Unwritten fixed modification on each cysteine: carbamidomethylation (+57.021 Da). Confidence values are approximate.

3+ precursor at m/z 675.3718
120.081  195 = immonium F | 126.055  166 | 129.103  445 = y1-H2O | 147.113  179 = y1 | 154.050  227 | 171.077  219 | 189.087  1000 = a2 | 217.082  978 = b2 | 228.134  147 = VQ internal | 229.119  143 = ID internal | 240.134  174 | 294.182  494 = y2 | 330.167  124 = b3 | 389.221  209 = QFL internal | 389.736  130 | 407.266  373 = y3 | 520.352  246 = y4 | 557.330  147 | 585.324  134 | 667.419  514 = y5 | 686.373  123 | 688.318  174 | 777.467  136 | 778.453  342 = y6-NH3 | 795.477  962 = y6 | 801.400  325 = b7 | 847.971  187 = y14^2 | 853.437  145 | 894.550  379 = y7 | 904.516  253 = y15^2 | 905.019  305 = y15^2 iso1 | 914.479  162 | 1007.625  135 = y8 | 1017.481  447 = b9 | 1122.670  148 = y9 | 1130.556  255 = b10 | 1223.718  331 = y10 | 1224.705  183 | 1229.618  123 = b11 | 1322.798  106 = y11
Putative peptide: SEIDEKVTDLVQFLLFK
Confidence in the match: 99%
Alternatives: none close
Modified residues: none
Chemical formula: C94H150N20O29
Precursor mass error: +2.9 ppm
Share of listed intensity explained: 81%
Source protein: Melanoma-associated antigen 10 (MAGEA10, P43363)
Neutral mass: 2023.094 Da

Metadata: Taxon: Homo sapiens. Protein cleavage by trypsin. The data were collected using HCD fragmentation.